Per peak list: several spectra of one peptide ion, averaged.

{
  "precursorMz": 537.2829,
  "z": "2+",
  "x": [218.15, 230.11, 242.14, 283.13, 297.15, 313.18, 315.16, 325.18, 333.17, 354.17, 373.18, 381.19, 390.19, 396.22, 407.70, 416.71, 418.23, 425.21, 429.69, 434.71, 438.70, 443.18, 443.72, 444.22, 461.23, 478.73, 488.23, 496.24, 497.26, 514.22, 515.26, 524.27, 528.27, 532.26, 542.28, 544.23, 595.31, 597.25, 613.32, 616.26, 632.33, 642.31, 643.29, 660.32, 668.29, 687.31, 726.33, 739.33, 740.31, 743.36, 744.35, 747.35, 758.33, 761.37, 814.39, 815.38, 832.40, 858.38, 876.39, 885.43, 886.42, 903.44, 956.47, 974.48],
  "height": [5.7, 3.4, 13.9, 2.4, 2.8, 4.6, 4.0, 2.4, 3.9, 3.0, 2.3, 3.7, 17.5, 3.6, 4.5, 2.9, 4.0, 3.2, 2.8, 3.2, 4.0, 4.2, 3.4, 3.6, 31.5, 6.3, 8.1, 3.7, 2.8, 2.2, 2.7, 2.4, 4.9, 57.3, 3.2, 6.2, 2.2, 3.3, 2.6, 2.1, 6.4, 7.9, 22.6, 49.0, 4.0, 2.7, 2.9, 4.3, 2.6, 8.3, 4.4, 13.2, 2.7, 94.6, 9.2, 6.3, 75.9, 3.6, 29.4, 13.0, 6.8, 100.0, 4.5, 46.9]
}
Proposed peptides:
#1 VAAATQAAGDAK, probability 99%
PTMs: none
Intensity explained: 81%
Bonds covered: 10 of 11
Marked peaks: 903.44 (y10); 761.37 (y8); 832.40 (y9); 532.26 (y6); 660.32 (y7); 974.48 (y11); 461.23 (y5); 643.29 (y7-NH3); 390.19 (y4); 242.14 (b3); 885.43 (y10-H2O); 814.39 (y9-H2O); 743.36 (y8-H2O); 642.31 (y7-H2O); 886.42 (y10-H2O isotope); 478.73 (y11-H2O^2+); 815.38 (y9-NH3); 218.15 (y2); 528.27 (precursor-H2O^2+); 313.18 (b4); 407.70 (y9-H2O^2+); 956.47 (y11-H2O); 744.35 (y8-NH3); 315.16 (y3-H2O); 333.17 (y3); 381.19 (y8^2+); 396.22 (b5-H2O); 230.11 (internal TQ); 542.28 (b6); 416.71 (y9^2+); 613.32 (b7); 524.27 (b6-H2O); 595.31 (b7-H2O)

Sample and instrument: The sample is from Zea mays. Fragmentation was done with CID.